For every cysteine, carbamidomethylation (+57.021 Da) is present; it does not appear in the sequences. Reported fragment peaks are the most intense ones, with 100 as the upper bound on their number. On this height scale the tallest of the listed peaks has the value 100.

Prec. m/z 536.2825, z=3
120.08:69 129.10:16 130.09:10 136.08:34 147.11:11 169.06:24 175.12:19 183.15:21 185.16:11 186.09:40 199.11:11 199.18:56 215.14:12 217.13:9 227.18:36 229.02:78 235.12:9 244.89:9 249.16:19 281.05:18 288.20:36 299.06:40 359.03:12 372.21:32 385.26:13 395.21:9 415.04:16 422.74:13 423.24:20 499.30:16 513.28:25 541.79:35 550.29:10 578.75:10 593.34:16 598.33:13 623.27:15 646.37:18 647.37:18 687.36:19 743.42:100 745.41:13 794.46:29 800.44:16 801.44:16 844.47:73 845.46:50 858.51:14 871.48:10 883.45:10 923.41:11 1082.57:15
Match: GQEPLGPGALHFDLR
Certainty: 0.99
Calculated monoisotopic mass: 1605.8263 Da
Matched intensity: 27%
Cleavages seen: 9 of 14
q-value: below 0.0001
Source protein: Ribosome quality control complex subunit TCF25 (TCF25, Q9BQ70)
Taxon: Homo sapiens
Interpreted peaks:
ion	m/z
immonium F	120.08
b2-17	169.06
y1	175.12
b2	186.09
y2	288.20
y9^2	513.28
y10^2	541.79
y11^2	598.33
y5	687.36
y6	800.44
y6+i	801.44
y7	871.48
y10	1082.57

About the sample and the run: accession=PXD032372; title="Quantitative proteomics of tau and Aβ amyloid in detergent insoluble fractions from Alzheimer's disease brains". The origin of the sample is Homo sapiens. The sample: material: frontal cortex; clinical group: Alzheimer's disease. The protease used was trypsin. Measured on Orbitrap Eclipse (HCD).